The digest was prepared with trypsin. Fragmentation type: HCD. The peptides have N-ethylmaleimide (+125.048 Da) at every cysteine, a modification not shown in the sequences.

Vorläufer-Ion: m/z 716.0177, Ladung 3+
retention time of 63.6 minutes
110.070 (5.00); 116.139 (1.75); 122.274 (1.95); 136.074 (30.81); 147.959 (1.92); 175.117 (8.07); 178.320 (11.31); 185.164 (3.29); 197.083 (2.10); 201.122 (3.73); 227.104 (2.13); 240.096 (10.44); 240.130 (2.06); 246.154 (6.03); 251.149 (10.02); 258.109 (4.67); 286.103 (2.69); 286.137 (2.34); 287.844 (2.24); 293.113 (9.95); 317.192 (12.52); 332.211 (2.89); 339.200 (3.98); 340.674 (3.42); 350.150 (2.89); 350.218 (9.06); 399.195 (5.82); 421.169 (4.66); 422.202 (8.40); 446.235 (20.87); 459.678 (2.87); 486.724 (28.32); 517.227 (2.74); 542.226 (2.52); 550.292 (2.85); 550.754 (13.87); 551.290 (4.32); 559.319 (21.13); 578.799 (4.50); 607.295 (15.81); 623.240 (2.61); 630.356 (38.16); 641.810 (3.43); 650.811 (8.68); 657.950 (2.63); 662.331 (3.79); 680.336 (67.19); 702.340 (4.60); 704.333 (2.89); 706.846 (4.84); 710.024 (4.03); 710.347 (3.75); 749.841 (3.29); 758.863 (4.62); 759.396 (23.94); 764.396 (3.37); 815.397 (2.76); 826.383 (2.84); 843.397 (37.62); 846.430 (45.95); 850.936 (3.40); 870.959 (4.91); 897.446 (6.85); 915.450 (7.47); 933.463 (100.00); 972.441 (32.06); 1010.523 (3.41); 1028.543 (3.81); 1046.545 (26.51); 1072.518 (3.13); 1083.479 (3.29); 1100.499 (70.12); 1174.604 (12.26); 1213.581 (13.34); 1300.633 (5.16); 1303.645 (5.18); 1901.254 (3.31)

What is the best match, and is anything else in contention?
  HLVSNEYEQLSSEALEAAR, 99%

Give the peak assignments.
933.463 -> y9, 1100.499 -> b9, 680.336 -> b6, 846.430 -> y8, 630.356 -> y6, 843.397 -> b7, 972.441 -> b8, 136.074 -> Imm-Y, 486.724 -> b8^2, 1046.545 -> y10, 759.396 -> y7, 559.319 -> y5, 446.235 -> y4, 607.295 -> b10^2, 550.754 -> b9^2, 1213.581 -> b10, 317.192 -> y3, 1174.604 -> y11, 240.096 -> int. EQ-H2O, 251.149 -> b2, 293.113 -> int. EY, 350.218 -> b3, 650.811 -> b11^2, 422.202 -> b7^2, 175.117 -> y1, 915.450 -> y9-H2O, 246.154 -> y2, 1303.645 -> y12, 110.070 -> Imm-H, 258.109 -> int. EQ, 421.169 -> int. YEQ, 578.799 -> y11-H2O^2, 551.290 -> b5, 1028.543 -> y10-H2O, 710.347 -> prec-NH3^3, 201.122 -> int. LS, 641.810 -> b11-H2O^2, 340.674 -> b6^2, 749.841 -> b13-H2O^2, 1083.479 -> b9-NH3, 332.211 -> b3-H2O, 815.397 -> a7

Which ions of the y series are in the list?
y1, y2, y3, y4, y5, y6, y7, y8, y9, y10, y11 and y12.